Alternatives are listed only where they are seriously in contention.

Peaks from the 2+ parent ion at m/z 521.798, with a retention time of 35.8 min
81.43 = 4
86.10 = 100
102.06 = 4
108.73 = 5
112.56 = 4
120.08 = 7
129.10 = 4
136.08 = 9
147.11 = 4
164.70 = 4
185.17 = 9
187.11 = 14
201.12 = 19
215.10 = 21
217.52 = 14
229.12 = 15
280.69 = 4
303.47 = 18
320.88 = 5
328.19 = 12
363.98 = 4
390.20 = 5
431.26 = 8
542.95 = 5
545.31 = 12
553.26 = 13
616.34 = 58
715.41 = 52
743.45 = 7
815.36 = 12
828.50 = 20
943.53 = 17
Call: VDIVANNGLK
Confidence in the match: secure, 99%
Modified residues: none
Calculated monoisotopic mass: 1041.5819 Da
Explained intensity: 73%
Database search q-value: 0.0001
Species: Drosophila melanogaster
Annotated peaks: immonium L/I at 86.10; y6 at 616.34; y7 at 715.41; b2 at 215.10; y8 at 828.50; internal-DI-CO at 201.12; y9 at 943.53; internal-DI at 229.12; a2 at 187.11; y5 at 545.31; b3 at 328.19; y4 at 431.26; y1 at 147.11; y1-H2O at 129.10

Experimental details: This one is from Drosophila melanogaster. Peptides were generated by digestion with trypsin. The mass spectrometer used was Q Exactive HF, with HCD as the fragmentation method.